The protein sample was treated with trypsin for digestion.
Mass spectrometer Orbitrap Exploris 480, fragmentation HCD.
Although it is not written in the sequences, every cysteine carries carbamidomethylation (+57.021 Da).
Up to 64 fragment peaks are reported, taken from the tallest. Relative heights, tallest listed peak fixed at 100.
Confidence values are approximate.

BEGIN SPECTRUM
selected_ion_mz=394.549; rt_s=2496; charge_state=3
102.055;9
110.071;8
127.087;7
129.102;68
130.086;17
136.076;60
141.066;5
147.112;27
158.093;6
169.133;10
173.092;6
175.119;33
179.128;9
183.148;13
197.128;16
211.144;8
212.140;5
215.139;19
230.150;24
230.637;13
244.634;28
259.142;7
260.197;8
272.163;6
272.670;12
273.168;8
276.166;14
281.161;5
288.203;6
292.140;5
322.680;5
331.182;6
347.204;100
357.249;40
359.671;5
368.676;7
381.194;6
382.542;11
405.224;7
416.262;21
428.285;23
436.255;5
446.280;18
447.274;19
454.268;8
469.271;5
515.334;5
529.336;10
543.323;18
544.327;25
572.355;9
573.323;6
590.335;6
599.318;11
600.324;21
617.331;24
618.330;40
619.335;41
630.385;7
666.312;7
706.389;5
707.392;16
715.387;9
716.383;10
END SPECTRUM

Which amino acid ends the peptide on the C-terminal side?
K, lysine.

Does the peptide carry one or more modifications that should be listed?
Yep: oxidation on M5.

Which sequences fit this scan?
GPHLM[Oxidation]TTAPIK
Estimated probability: 99%

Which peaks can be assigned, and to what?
{"147.11": "y1", "260.20": "y2", "357.25": "y3", "179.13": "y3²⁺", "428.29": "y4", "529.34": "y5", "630.39": "y6", "292.14": "b3", "405.22": "b4", "129.10": "y1-H2O", "130.09": "y1-NH3", "368.68": "b7-H2O²⁺", "127.09": "a2", "110.07": "imm(H)"}

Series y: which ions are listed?
y1, y2, y3, y4, y5 and y6.